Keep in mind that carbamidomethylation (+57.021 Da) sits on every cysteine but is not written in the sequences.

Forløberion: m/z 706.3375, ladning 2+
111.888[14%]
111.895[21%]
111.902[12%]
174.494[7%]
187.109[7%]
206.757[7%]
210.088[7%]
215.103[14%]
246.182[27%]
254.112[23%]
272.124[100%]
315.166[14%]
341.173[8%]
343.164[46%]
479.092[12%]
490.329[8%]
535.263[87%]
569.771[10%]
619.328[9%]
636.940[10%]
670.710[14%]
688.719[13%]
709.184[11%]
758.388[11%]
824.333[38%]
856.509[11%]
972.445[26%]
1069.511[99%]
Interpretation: [Delta:H(2)C(2)]-TSGAPPESNPSDVK
Assignment confidence: low, 40%
Alternatives: none close
Identified fragments: {"a2": 187.109, "b2": 215.103, "y2": 246.182, "b3-H2O": 254.112, "b3": 272.124, "a4": 315.166, "b4": 343.164, "y10++": 535.263, "y9": 972.445, "y10": 1069.511}

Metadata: This one is from Mus musculus. Recorded for this sample: medium: heavy lysine (13C6-lysine) diet. Digested with trypsin. Tandem mass spectra were obtained on Q Exactive by means of HCD fragmentation.